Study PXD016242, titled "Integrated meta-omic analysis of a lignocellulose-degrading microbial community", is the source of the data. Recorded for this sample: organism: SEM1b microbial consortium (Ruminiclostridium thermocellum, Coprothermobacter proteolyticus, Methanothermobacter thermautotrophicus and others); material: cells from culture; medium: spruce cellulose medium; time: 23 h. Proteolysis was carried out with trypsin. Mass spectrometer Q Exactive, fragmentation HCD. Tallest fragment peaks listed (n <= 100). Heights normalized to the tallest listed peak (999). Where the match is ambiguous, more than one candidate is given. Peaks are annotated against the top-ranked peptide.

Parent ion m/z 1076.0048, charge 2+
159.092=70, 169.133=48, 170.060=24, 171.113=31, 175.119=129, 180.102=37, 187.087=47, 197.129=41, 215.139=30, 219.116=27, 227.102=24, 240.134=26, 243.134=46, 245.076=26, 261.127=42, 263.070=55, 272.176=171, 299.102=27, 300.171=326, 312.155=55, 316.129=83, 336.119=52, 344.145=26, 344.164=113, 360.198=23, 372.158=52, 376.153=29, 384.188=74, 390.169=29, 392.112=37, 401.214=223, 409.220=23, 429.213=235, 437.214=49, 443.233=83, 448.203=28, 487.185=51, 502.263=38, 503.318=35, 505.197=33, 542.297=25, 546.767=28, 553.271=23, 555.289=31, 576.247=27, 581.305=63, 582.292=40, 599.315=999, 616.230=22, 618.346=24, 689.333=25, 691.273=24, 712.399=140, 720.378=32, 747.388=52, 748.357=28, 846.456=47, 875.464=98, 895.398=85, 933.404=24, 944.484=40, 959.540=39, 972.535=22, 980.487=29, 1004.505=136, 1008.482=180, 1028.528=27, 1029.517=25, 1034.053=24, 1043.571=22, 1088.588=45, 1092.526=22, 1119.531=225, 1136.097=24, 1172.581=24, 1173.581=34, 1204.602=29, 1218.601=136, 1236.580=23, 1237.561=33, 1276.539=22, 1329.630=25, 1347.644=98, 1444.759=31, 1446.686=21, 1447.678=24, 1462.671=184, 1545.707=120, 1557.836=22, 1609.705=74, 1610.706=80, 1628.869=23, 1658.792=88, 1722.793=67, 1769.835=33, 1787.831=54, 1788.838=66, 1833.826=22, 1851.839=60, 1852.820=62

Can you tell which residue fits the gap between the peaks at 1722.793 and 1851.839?
The difference is 129.046, which corresponds to glutamate (E), residue mass 129.043.

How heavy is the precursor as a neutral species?
The neutral mass is 2149.995 Da, from (m/z − 1.00728) × 2.

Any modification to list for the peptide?
Yes (oxidation on M5, deamidation on Q7 and deamidation on N10).

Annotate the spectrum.
175.119 = y1 +R, 401.214 = y3 +PE, 502.263 = y4 +T, 599.315 = y5 +P, 712.399 = y6 +I, 875.464 = y7 +Y, 1462.671 = y12, 1609.705 = y13 +M[Oxidation], 1722.793 = y14 +L, 1851.839 = y15 +E, 300.171 = b2 +IW, 429.213 = b3 +E, 542.297 = b4 +L, 689.333 = b5 +M[Oxidation], 1276.539 = b10, 384.188 = y3-NH3, 581.305 = y5-H2O, 582.292 = y5-NH3, 1545.707 = y13-CH4SO, 1658.792 = y14-CH4SO, 1787.831 = y15-CH4SO, 1833.826 = y15-H2O, 272.176 = a2, 215.139 = internal EL-CO, 227.102 = internal PE, 243.134 = internal EL, 261.127 = internal LM[Oxidation], 316.129 = internal WE, 344.145 = internal Q[Deamidated]VD, 372.158 = internal ELM[Oxidation]-H2O, 390.169 = internal ELM[Oxidation], 505.197 = internal M[Oxidation]EQ[Deamidated]V, 576.247 = internal WELM[Oxidation], 159.092 = W immonium, 1610.706 = y13 isotope, 1788.838 = y15-CH4SO isotope

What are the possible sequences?
IWELM[Oxidation]EQ[Deamidated]VDN[Deamidated]YIPTPER, 95%

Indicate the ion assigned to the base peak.
The peak at m/z 599.315 comes from y5, that is, the last 5 residues (PTPER), charge 1+.

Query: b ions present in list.
b2, b3, b4, b5 and b10.

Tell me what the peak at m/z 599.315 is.
That's y5 at m/z 599.315, in other words the last 5 residues (PTPER), charge 1+.

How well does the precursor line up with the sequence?
The error is +3.4 ppm, given a calculated m/z of 1076.0012.